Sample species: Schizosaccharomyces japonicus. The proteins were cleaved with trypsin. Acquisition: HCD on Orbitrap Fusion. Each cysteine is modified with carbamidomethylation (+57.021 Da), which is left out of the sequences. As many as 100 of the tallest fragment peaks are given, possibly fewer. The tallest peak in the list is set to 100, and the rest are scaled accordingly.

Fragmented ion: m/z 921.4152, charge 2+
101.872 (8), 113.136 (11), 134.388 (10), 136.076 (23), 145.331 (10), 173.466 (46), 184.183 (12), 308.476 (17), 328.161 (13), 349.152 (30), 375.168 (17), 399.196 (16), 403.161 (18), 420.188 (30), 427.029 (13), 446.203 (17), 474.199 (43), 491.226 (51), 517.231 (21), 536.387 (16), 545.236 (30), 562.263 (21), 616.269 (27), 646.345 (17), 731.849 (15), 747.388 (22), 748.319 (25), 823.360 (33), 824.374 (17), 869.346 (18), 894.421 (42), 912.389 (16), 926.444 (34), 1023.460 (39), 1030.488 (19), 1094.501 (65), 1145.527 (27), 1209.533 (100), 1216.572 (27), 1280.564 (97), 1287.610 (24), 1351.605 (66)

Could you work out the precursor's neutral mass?
1840.816 Da. Working: subtract the proton mass 1.00728 from the m/z, then multiply by 2.

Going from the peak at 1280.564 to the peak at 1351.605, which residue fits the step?
The step is 71.041; alanine (A) has residue mass 71.037 and matches it.

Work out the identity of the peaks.
646.345 = y6 | 747.388 = y7 +T | 894.421 = y8 +M(+15.99) | 1023.460 = y9 +E | 1094.501 = y10 +A | 1209.533 = y11 +D | 1280.564 = y12 +A | 1351.605 = y13 +A | 420.188 = b4 | 491.226 = b5 +A | 562.263 = b6 +A | 748.319 = b8 +AD | 1145.527 = y11-64 | 1216.572 = y12-64 | 1287.610 = y13-64 | 403.161 = b4-17 | 474.199 = b5-17 | 545.236 = b6-17 | 616.269 = b7-17 | 328.161 = internal NAAA | 349.152 = internal AYN | 136.076 = Imm-Y

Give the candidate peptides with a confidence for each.
* AAYNAAADAEM(+15.99)TEAAEVK (confident)

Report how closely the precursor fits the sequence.
The deviation from the calculated m/z of 921.4147 is +0.5 ppm.

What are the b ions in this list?
b4, b5, b6 and b8.

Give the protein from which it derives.
Nucleolar protein 58 (nop58, B6JWG8), residues 424 to 441.